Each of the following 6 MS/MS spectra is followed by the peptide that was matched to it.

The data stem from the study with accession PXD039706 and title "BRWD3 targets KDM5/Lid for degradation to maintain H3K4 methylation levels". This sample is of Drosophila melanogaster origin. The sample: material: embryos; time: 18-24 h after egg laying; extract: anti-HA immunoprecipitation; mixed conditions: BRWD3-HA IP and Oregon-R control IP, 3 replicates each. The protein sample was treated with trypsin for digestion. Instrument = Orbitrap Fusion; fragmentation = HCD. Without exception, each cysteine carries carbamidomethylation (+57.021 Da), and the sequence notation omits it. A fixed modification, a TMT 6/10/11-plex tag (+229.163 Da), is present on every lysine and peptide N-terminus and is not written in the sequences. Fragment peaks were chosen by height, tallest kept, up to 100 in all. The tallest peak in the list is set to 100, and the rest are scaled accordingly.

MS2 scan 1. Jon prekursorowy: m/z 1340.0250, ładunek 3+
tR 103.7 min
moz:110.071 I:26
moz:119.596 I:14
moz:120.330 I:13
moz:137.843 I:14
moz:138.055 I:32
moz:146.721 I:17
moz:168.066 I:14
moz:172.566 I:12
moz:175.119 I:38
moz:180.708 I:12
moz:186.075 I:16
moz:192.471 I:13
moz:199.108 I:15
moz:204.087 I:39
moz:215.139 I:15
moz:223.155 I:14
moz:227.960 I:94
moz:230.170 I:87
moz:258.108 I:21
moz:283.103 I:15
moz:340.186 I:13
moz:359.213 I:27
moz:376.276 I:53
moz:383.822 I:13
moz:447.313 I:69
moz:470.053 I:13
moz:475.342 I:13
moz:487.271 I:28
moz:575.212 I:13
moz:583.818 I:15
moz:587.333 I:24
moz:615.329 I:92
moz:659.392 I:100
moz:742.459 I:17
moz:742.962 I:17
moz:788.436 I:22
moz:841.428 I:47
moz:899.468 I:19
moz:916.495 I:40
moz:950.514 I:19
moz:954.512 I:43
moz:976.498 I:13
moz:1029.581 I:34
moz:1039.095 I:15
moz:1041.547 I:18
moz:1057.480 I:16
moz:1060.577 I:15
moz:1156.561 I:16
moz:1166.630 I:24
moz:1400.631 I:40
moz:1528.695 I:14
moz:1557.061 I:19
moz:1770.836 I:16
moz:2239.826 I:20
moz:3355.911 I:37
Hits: {"EQQPELSDEDQQLQEELELLVQHLQEPDAK isolated at M+1": "85%"}
Monoisotopic mass: 4016.0268 Da
Intensity explained: 59%
Precursor neutral mass: 4017.053 Da (M+1 peak)
Order taken from the database: P4-E5, E9-D10, Q12-Q14, E15-Q22, P27-D28
Fragment ions: y1 = 376.276, y2 = 447.313, y4 = 659.392, y5 = 788.436, y6 = 916.495, y7 = 1029.581, y8 = 1166.630, y8++ = 583.818, y16++ = 1060.577, b1 = 359.213, b2 = 487.271, b3 = 615.329, b5 = 841.428, b6 = 954.512, b7 = 1041.547, b8 = 1156.561, b10 = 1400.631, b11 = 1528.695, y6-NH3 = 899.468, a3 = 587.333, int. QE = 258.108, int. PEL = 340.186, H immonium = 110.071, whole tag = 230.170

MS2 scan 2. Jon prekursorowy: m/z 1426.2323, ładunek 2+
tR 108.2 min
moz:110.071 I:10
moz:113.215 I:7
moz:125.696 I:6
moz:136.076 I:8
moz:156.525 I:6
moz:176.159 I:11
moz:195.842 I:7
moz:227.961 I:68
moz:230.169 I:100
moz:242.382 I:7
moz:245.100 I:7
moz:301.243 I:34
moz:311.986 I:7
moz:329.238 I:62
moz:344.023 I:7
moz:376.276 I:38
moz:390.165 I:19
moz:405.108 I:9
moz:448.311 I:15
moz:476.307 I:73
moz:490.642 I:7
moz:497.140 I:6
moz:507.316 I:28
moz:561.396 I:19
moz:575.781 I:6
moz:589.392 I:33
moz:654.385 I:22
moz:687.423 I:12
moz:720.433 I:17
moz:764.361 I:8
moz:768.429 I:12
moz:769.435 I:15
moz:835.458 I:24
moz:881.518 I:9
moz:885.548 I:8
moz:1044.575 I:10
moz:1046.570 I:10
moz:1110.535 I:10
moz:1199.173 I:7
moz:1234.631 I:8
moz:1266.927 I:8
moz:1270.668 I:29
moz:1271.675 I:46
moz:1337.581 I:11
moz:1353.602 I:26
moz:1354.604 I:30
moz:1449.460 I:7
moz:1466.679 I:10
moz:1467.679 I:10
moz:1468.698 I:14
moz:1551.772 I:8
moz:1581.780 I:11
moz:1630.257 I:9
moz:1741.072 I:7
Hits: {"VFIMDNCEDLIPEYLNFMK isolated at M+2": "90%"}
Monoisotopic mass: 2848.4255 Da
Intensity explained: 71%
Precursor neutral mass: 2850.450 Da (M+2 peak)
Order taken from the database: N6-D9, P12-E13
Fragment ions: y1 = 376.276, y2 = 507.316, y3 = 654.385, y4 = 768.429, y5 = 881.518, y6 = 1044.575, y8 = 1270.668, b1 = 329.238, b2 = 476.307, b3 = 589.392, b4 = 720.433, b5 = 835.458, b9 = 1353.602, b10 = 1466.679, a1 = 301.243, a2 = 448.311, a3 = 561.396, int. PEY = 390.165, int. CED = 405.108, int. PEYLNF = 764.361, Y immonium = 136.076, whole tag = 230.169, y4 M+1 = 769.435, y8 M+1 = 1271.675, b9 M+1 = 1354.604, b10 M+1 = 1467.679

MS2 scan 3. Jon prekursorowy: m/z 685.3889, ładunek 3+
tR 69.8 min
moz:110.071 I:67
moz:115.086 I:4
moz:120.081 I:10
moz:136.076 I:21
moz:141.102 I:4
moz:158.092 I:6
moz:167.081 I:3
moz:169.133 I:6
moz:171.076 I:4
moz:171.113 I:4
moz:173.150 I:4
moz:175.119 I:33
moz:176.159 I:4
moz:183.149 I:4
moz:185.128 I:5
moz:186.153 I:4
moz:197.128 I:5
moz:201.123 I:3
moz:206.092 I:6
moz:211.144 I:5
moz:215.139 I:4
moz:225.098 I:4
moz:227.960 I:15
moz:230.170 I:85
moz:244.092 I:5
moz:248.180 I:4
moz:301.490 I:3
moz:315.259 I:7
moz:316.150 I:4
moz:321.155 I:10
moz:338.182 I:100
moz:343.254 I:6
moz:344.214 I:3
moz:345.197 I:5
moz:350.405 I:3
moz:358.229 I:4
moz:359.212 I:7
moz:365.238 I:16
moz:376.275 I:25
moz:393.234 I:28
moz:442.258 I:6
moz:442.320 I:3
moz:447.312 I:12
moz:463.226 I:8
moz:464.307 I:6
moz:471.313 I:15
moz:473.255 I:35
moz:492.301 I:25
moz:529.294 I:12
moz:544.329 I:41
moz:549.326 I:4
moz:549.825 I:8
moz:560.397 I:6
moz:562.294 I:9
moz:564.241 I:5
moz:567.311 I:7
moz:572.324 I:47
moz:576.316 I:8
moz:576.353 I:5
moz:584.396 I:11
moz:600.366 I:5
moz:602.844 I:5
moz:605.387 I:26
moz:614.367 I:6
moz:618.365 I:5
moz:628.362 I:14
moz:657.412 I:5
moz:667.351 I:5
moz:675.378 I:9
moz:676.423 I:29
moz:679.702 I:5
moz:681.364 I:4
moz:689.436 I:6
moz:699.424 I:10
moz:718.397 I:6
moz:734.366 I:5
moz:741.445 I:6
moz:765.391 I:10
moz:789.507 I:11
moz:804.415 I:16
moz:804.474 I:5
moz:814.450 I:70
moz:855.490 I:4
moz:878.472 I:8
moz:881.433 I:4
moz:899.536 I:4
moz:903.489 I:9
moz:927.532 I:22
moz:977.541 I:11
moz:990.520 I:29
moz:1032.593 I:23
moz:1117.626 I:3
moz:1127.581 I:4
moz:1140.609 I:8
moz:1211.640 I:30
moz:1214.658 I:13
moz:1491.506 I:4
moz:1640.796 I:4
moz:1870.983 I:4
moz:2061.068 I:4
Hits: {"NANVLN[+0.9840]TPPVDELAK": "85%"}
Monoisotopic mass: 2053.1461 Da
Intensity explained: 14%
Precursor neutral mass: 2053.145 Da
Order taken from the database: A2-N3, N6-T7, P8-V10
Fragment ions: y1 = 376.275, y2 = 447.312, y3 = 560.397, y4 = 689.436, y5 = 804.474, y8++ = 549.326, b1 = 344.214, b3 = 529.294, b4 = 628.362, b5 = 741.445, a4 = 600.366, whole tag = 230.170

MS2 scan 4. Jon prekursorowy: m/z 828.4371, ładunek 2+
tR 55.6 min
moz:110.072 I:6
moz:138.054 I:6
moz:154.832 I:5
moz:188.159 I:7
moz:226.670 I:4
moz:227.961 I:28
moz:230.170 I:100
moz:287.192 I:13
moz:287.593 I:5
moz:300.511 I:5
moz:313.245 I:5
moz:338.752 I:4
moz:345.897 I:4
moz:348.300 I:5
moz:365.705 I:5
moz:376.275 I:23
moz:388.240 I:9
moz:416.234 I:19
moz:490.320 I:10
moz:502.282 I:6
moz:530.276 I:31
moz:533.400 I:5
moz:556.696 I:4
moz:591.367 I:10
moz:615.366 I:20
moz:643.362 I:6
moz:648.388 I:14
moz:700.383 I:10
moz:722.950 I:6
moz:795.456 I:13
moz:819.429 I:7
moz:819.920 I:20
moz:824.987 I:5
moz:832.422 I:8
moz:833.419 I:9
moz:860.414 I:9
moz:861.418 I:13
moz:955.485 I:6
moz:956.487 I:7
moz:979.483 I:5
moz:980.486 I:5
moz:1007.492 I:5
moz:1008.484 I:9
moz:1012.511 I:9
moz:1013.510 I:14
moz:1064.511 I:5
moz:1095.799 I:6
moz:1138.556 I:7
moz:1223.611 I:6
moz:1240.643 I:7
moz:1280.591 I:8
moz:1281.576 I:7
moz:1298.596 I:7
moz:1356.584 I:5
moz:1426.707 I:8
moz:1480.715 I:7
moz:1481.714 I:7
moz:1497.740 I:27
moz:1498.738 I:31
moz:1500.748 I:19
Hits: {"GENLGCFGTNK isolated at M+1": "99%"}
Monoisotopic mass: 1653.8550 Da
Intensity explained: 57%
Precursor neutral mass: 1654.860 Da (M+1 peak)
Order taken from the database: none
Fragment ions: y1 = 376.275, y2 = 490.320, y3 = 591.367, y4 = 648.388, y5 = 795.456, y6 = 955.485, y7 = 1012.511, b1 = 287.192, b2 = 416.234, b3 = 530.276, b4 = 643.362, b5 = 700.383, b6 = 860.414, b7 = 1007.492, b8 = 1064.511, a2 = 388.240, a3 = 502.282, a4 = 615.366, a6 = 832.422, a7 = 979.483, prec-NH3++ = 819.429, whole tag = 230.170, a6 M+1 = 833.419, b6 M+1 = 861.418, y6 M+1 = 956.487, a7 M+1 = 980.486, y7 M+1 = 1013.510

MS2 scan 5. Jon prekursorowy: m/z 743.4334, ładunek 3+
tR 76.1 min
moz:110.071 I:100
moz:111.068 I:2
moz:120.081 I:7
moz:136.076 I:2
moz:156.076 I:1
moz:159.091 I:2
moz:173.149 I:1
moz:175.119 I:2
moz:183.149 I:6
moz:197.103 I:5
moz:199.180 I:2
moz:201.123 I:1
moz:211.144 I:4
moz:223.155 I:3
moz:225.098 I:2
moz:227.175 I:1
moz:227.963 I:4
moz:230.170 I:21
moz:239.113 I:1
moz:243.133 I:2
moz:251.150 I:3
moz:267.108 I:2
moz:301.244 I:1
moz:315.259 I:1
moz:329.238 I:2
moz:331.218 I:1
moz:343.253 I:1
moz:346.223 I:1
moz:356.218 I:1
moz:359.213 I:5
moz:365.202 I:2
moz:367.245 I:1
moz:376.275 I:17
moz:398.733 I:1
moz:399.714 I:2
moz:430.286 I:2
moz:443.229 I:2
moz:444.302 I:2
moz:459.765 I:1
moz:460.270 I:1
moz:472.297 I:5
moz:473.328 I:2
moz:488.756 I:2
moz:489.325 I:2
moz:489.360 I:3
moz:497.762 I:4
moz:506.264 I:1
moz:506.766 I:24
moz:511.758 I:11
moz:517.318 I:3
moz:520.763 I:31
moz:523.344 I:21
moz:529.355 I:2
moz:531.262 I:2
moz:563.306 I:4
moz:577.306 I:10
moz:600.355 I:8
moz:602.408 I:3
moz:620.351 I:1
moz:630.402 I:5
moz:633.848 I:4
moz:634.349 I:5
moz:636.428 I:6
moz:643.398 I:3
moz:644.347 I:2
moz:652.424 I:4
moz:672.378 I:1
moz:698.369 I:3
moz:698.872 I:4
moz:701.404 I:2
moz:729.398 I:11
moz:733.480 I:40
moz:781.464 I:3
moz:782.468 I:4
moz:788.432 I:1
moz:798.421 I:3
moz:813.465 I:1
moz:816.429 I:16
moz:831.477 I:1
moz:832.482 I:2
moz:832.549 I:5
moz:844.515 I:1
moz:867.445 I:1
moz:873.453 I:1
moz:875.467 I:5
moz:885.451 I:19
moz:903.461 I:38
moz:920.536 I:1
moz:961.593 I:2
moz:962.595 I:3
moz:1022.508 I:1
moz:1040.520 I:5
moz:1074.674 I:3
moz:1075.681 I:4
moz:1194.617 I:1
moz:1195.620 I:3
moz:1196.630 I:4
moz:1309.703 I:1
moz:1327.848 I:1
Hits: {"EIQESSHIIEVPIFK isolated at M+1": "99%"}
Monoisotopic mass: 2226.2666 Da
Intensity explained: 77%
Precursor neutral mass: 2227.278 Da (M+1 peak)
Order taken from the database: none
Fragment ions: y1 = 376.275, y2 = 523.344, y3 = 636.428, y4 = 733.480, y4++ = 367.245, y5 = 832.549, y6 = 961.593, y7 = 1074.674, b1 = 359.213, b2 = 472.297, b3 = 600.355, b4 = 729.398, b5 = 816.429, b6 = 903.461, b7 = 1040.520, b7++ = 520.763, b8++ = 577.306, b9++ = 633.848, b10++ = 698.369, b5-H2O = 798.421, b6-H2O = 885.451, b7-H2O = 1022.508, b7-H2O++ = 511.758, a1 = 331.218, a2 = 444.302, a4 = 701.404, a5 = 788.432, a6 = 875.467, int. PI-CO = 183.149, int. SH-CO = 197.103, int. II-CO = 199.180, int. PI = 211.144, int. HI-CO = 223.155, int. SH = 225.098, int. II = 227.175, int. IE = 243.133, int. HI = 251.150, int. IIE = 356.218, H immonium = 110.071, F immonium = 120.081, whole tag = 230.170, b9++ M+1 = 634.349, b10++ M+1 = 698.872, y6 M+1 = 962.595, y7 M+1 = 1075.681

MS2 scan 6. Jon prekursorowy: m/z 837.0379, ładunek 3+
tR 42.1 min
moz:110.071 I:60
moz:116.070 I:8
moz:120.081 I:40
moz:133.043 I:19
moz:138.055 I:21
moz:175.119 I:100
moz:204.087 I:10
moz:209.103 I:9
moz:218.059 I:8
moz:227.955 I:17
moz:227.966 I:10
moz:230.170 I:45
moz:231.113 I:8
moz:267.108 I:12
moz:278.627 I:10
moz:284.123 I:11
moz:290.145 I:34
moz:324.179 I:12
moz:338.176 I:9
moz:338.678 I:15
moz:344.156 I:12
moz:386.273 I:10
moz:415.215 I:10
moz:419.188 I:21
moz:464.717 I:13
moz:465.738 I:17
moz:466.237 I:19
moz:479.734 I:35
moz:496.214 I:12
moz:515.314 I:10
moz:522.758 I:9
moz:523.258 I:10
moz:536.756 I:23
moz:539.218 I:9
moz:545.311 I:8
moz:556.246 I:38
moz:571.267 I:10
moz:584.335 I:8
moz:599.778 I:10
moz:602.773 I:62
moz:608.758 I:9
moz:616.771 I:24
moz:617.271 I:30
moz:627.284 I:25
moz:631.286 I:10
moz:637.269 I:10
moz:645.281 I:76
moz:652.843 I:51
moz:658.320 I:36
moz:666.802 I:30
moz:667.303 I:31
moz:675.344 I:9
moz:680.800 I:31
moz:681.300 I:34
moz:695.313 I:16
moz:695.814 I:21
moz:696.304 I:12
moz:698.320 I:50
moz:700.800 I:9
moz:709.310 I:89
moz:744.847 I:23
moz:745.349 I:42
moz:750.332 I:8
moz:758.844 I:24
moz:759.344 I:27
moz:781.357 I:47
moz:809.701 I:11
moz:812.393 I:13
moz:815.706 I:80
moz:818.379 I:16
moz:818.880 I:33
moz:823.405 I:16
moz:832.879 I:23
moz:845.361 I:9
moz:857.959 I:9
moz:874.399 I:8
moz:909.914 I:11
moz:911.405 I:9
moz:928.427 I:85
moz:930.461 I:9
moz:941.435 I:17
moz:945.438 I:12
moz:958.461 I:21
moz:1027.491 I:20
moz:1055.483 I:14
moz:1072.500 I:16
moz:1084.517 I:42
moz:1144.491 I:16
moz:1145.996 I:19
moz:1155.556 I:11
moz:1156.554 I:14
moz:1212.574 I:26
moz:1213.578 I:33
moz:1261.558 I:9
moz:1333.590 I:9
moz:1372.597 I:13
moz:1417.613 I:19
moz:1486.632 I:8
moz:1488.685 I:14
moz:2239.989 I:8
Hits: {"RECPGENCGAGVFM[+15.9949]AAHEDR isolated at M+1": "99%"}
Monoisotopic mass: 2507.0943 Da
Intensity explained: 63%
Precursor neutral mass: 2508.092 Da (M+1 peak)
Order taken from the database: P4-G5
Fragment ions: y1 = 175.119, y2 = 290.145, y3 = 419.188, y4 = 556.246, y4++ = 278.627, y5 = 627.284, y6 = 698.320, y7 = 845.361, b1 = 386.273, b2 = 515.314, b3 = 675.344, b3++ = 338.176, b5++ = 415.215, b6 = 958.461, b6++ = 479.734, b7 = 1072.500, b7++ = 536.756, b8++ = 616.771, b9++ = 645.281, b10++ = 680.800, b11 = 1417.613, b11++ = 709.310, b12++ = 758.844, y4-NH3 = 539.218, y6-NH3 = 681.300, y7-CH4SO = 781.357, y8-CH4SO = 928.427, y9-CH4SO = 1027.491, y10-CH4SO = 1084.517, y11-CH4SO = 1155.556, y12-CH4SO = 1212.574, y13-CH4SO = 1372.597, b3-NH3 = 658.320, b5-NH3 = 812.393, b6-NH3 = 941.435, b7-NH3 = 1055.483, b11-NH3++ = 700.800, b12-NH3++ = 750.332, a6 = 930.461, int. AH = 209.103, int. CG = 218.059, int. HE = 267.108, int. PGE = 284.123, H immonium = 110.071, F immonium = 120.081, C(cam) immonium = 133.043, whole tag = 230.170, b3++ M+1 = 338.678, b8++ M+1 = 617.271, b12++ M+1 = 759.344, y11-CH4SO M+1 = 1156.554, y12-CH4SO M+1 = 1213.578